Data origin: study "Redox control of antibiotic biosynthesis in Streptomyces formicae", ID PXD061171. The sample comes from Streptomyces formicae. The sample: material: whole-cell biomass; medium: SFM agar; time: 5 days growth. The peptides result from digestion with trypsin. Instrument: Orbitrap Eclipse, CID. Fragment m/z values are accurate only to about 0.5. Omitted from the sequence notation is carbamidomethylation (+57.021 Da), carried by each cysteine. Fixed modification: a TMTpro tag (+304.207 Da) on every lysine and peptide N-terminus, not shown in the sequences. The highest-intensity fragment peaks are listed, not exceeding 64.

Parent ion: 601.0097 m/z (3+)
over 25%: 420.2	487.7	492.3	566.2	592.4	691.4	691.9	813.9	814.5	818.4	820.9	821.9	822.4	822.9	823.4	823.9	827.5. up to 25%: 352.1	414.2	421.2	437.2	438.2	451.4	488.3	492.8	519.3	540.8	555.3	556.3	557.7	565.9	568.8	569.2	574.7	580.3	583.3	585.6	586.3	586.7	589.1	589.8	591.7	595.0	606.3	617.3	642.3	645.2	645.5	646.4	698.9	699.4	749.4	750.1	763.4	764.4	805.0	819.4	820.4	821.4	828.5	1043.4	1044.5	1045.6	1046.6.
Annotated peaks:
m/z 617.3: y5
m/z 827.5: y7 +PI
m/z 414.2: y7²⁺
m/z 492.3: y8²⁺ +R
m/z 691.4: y12²⁺
m/z 420.2: b1 +D
m/z 519.3: b2 +V
m/z 606.3: b3 +S
m/z 818.4: b5 +PD
m/z 487.7: b6²⁺ +R
m/z 698.9: b10²⁺
m/z 749.4: b11²⁺ +T
m/z 813.9: b12²⁺ +E
m/z 421.2: b1 13C
m/z 819.4: b5 13C
m/z 828.5: y7 13C
Peptide call: DVSPDRPIVLTER (0.99)
PTMs: only the fixed ones | Formula: C72[13C]7H134N20[15N]2O25 | Calculated monoisotopic mass: 1800.0066 Da | Share of listed intensity explained: 39% | Cleavages seen: 9 of 12 | Protein: UDP-N-acetylglucosamine 1-carboxyvinyltransferase (KY5_6128c, A0A291QI05) | Location: 225-237 | Organism: Streptomyces formicae | Stretches of unproven order: P4-D5, P7-I8, V9-L10